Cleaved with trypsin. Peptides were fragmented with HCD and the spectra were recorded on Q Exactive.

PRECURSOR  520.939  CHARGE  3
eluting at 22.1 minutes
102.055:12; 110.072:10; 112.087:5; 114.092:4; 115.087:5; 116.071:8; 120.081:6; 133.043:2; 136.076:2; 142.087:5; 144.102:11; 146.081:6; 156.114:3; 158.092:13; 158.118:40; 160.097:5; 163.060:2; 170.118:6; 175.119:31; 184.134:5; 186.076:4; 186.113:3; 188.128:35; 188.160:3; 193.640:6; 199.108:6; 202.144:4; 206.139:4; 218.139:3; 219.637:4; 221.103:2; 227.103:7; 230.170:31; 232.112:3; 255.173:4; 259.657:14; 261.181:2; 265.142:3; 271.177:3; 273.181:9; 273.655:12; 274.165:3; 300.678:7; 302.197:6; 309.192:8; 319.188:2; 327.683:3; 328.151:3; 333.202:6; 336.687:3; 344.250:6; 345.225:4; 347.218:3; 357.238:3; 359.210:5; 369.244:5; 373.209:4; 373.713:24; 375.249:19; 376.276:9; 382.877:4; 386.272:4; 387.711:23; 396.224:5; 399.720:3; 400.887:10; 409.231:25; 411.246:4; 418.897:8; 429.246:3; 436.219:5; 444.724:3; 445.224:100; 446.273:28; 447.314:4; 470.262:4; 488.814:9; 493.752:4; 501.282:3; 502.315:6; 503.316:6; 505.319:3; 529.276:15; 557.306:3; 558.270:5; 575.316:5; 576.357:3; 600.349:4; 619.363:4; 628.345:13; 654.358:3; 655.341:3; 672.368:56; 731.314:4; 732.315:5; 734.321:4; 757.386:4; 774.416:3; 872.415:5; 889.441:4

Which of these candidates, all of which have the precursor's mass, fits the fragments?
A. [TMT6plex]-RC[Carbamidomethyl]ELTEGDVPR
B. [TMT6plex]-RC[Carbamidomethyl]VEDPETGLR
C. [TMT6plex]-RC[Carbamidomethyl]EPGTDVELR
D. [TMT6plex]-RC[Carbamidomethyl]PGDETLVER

B - [TMT6plex]-RC[Carbamidomethyl]VEDPETGLR. Matches (b and y ions) = 4 for A, 15 for B, 4 for C and 5 for D.

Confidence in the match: confident, 99%
Marked peaks:
m/z 175.12: y1
m/z 345.23: y3
m/z 446.27: y4
m/z 575.32: y5
m/z 672.37: y6
m/z 336.69: y6++
m/z 386.27: b1
m/z 193.64: b1++
m/z 273.66: b2++
m/z 774.42: b4
m/z 387.71: b4++
m/z 889.44: b5
m/z 445.22: b5++
m/z 493.75: b6++
m/z 558.27: b7++
m/z 158.09: y1-NH3
m/z 271.18: y2-NH3
m/z 429.25: y4-NH3
m/z 557.31: y5-H2O
m/z 654.36: y6-H2O
m/z 655.34: y6-NH3
m/z 327.68: y6-H2O++
m/z 529.28: b2-NH3
m/z 265.14: b2-NH3++
m/z 628.35: b3-NH3
m/z 757.39: b4-NH3
m/z 872.42: b5-NH3
m/z 436.22: b5-H2O++
m/z 199.11: internal-PE-CO
m/z 227.10: internal-PE
m/z 328.15: internal-PET
m/z 102.06: E immonium
m/z 112.09: R-NH3 immonium
m/z 133.04: C(cam) immonium
m/z 230.17: intact tag